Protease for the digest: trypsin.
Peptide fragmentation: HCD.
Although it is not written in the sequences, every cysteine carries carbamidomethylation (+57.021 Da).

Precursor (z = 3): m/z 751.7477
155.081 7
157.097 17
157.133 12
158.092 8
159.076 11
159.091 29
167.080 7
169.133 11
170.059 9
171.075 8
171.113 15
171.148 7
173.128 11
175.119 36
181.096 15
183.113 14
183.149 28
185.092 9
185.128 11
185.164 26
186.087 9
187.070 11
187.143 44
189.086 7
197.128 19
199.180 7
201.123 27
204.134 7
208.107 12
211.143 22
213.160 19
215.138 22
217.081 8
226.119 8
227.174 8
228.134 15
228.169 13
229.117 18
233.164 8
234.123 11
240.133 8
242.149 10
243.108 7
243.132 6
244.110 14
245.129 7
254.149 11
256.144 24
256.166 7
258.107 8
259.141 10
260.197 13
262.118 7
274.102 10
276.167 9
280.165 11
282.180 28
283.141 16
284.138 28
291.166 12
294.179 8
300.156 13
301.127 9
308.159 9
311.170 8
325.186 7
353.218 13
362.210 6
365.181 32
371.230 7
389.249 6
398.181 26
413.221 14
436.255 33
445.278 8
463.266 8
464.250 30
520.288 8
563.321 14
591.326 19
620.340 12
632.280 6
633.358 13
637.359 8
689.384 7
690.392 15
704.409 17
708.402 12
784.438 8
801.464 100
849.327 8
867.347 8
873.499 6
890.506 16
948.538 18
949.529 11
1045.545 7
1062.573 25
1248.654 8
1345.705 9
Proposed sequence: QPVGVVGAISPWNFPLAMITR
Confidence in the match: 98%
Chemical formula: C105H165N27O26S | Monoisotopic mass: 2252.2140 Da | Error: +3.2 ppm | Matched intensity: 44% | Backbone bonds with an ion: 15 of 20 | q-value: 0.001 | Observed mass: 2252.221 Da
Peaks accounted for:
  801.46 y7
  175.12 y1
  365.18 b4-NH3
  464.25 b5-NH3
  159.09 immonium W
  282.18 internal PLA
  398.18 internal PWN
  1062.57 y9
  591.33 y5
  948.54 y8
  704.41 y6
  890.51 b10-H2O
  690.39 b8-H2O
  228.13 internal VGA
  563.32 b6-NH3
  413.22 internal PLAM
  353.22 internal PVGV
  208.11 b2-H2O
  708.40 b8
  620.34 b7-NH3
  254.15 internal PVG
  259.14 y2-NH3
  242.15 internal GAI
  308.16 b3-NH3
  276.17 y2
  1345.71 y11
  637.36 b7
  784.44 y7-NH3
  520.29 y4
  1248.65 y10
  463.27 b5-H2O
  158.09 y1-NH3
  226.12 b2
  325.19 b3
  1045.55 y9-NH3
  256.17 internal VGV
  389.25 y3